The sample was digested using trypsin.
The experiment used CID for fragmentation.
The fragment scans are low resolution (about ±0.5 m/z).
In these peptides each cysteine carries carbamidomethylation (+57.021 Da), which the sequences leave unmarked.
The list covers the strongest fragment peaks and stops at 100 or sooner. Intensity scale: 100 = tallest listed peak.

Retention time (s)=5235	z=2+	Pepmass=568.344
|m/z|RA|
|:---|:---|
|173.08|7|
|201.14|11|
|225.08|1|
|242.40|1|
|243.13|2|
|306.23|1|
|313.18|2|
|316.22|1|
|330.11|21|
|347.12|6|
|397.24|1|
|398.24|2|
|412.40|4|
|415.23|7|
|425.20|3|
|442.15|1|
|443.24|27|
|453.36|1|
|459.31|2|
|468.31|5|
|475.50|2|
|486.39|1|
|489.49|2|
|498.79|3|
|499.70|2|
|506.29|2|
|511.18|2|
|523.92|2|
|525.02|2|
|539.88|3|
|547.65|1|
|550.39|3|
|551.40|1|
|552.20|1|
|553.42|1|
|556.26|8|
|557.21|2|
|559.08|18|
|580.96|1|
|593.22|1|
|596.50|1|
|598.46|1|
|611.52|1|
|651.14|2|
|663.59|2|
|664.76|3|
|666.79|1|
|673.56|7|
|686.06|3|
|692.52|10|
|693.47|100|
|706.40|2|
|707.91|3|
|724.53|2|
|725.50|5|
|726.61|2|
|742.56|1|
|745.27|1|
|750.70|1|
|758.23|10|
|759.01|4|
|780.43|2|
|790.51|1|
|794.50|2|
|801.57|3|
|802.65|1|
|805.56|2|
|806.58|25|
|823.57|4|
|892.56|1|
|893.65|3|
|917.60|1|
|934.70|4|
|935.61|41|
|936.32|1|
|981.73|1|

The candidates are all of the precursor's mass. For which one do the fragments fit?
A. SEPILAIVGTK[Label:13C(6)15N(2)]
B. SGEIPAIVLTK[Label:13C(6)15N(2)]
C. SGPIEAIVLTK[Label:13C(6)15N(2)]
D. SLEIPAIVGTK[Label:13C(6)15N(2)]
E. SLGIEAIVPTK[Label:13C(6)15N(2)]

The answer is SLEIPAIVGTK[Label:13C(6)15N(2)], option D.

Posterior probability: 0.99
Annotated peaks: 313.18 y3; 412.40 y4; 693.47 y7; 806.58 y8; 935.61 y9; 468.31 y9^2; 201.14 b2; 330.11 b3; 443.24 b4; 823.57 b8; 425.20 b4-H2O; 805.56 b8-H2O; 173.08 a2; 415.23 a4; 559.08 precursor-H2O^2